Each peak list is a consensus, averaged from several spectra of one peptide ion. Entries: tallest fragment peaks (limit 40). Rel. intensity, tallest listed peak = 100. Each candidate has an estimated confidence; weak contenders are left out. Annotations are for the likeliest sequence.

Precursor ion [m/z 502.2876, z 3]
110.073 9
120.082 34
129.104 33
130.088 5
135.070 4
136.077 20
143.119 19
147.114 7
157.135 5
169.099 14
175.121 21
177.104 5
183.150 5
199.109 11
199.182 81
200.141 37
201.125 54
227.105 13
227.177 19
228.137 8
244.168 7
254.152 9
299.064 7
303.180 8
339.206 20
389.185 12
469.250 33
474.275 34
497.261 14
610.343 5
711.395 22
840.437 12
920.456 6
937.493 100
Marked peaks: 175.121 y1, 303.180 y2, 497.261 y3, 610.343 y4, 711.395 y5, 840.437 y6, 937.493 y7, 469.250 y7 2+, 227.177 b2, 199.182 a2, 199.109 PE-CO internal, 227.105 PE internal, 110.073 immonium H
Candidate peptides:
1. ILDIIPETLH(+57.02)QR (prob. 0.99)
Modifications: carbamidomethylation on H10 | Share of listed intensity explained: 50% | Cleavages seen: 8 of 11 | Source protein: Fructose-1,6-bisphosphatase class 1 (fbp, P0A993) | Position in protein: 297-308 | Organism: Escherichia coli

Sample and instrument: The biological source of the sample is Escherichia coli. Frag. method: HCD.